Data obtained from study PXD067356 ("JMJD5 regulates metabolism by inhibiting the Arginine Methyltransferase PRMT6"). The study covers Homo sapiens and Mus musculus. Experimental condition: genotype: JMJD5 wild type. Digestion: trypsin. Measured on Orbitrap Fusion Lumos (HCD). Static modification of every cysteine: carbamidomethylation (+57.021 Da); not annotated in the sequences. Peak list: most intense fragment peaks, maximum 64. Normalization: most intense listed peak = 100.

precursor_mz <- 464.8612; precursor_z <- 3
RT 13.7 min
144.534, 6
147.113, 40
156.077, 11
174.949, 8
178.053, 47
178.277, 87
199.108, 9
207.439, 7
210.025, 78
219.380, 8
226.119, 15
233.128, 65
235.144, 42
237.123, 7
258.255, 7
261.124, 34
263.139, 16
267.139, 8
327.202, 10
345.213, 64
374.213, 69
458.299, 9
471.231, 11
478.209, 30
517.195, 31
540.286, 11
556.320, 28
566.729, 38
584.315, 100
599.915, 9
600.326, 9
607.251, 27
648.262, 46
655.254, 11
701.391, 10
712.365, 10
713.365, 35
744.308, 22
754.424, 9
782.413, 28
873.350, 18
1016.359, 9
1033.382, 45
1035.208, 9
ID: PYVCEHEGCNK
Estimated probability: 99%
Other possibilities: nothing close
Modified residues: only the fixed ones
Intensity explained: 34%
Bond coverage: 8 of 10
Order not fixed by the main ion series: G8-N10
Ions assigned:
233.128: a2
648.262: y10++
1033.382: y8
147.113: y1
566.729: y9++
261.124: b2
517.195: y8++
478.209: y4
607.251: y5
744.308: y6
873.350: y7
1016.359: y8-NH3